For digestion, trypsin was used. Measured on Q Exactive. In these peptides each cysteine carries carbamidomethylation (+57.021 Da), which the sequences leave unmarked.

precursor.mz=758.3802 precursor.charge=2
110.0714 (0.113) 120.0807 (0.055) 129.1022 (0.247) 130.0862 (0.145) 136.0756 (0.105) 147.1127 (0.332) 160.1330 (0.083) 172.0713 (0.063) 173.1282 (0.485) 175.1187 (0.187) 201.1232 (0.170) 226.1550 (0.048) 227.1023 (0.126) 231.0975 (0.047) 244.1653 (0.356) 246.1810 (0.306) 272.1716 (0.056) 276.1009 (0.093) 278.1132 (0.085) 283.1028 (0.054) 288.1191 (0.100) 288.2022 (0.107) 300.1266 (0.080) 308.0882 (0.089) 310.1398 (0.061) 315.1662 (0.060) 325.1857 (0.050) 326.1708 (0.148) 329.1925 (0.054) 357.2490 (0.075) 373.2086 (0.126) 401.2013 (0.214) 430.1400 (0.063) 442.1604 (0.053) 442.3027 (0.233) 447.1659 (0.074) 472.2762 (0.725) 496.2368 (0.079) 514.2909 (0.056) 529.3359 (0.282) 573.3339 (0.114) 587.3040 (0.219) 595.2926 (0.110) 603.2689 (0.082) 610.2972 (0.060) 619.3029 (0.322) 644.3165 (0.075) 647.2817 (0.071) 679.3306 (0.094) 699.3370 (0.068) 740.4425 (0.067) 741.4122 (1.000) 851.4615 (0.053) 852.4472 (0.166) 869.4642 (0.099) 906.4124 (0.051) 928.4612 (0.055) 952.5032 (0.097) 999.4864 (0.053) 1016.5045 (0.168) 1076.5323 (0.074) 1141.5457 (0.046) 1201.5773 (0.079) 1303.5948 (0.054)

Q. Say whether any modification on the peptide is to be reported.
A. Yes, list oxidation on M6.

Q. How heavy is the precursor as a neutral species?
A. The calculation (m/z − 1.00728) × 2 returns 1514.746 Da.

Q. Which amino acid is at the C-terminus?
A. Lysine, i.e. K.

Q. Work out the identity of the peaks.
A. 147.1127 (y1); 246.1810 (y2); 442.3027 (y4); 529.3359 (y5); 741.4122 (y7); 869.4642 (y8); 1016.5045 (y9); 1201.5773 (y11); 201.1232 (b2); 315.1662 (b3); 647.2817 (b6); 129.1022 (y1-H2O); 130.0862 (y1-NH3); 851.4615 (y8-H2O); 852.4472 (y8-NH3); 952.5032 (y9-CH4SO); 999.4864 (y9-NH3); 173.1282 (a2); 172.0713 (NG internal); 276.1009 (QM[Oxidation] internal); 447.1659 (NGQM[Oxidation] internal); 496.2368 (PDSPV internal)

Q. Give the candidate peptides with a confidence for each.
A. SINGQM[Oxidation]QPDSPVVK [near certain]

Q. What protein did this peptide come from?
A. Protein 4.1 (epb41a, A0AC58I125), residues 843 to 856.

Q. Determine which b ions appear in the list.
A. b2, b3 and b6.